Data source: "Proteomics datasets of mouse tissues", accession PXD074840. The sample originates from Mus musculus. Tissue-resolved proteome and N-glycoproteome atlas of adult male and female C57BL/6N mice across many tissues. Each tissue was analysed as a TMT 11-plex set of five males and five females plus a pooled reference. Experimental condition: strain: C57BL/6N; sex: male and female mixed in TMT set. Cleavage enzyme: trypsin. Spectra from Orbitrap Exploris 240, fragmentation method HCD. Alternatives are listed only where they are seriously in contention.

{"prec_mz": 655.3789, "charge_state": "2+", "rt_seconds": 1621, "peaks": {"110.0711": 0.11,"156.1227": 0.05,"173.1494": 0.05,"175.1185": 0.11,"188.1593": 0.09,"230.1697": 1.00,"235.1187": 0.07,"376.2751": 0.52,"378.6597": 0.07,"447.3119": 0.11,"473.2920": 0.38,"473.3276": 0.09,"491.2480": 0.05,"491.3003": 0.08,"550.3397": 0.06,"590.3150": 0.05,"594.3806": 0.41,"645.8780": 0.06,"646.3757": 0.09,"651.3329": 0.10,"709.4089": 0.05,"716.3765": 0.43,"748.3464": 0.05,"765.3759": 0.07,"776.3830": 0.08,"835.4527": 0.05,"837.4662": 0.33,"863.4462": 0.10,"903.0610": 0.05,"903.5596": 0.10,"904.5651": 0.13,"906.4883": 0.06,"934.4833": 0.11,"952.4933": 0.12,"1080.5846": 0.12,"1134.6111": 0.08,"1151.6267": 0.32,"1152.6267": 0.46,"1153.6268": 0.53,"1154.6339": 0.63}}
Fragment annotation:
376.2751 y1
447.3119 y2
594.3806 y3
709.4089 y4
837.4662 y6
952.4933 y7
473.2920 b2
716.3765 b5
863.4462 b6
934.4833 b7
835.4527 a6
906.4883 a7
646.3757 p-H2O^2
230.1697 intact tag
Putative peptide: K[TMT6plex]DGADFAK[TMT6plex], moderate; or [TMT6plex]-KDGADFAK[TMT6plex], very weak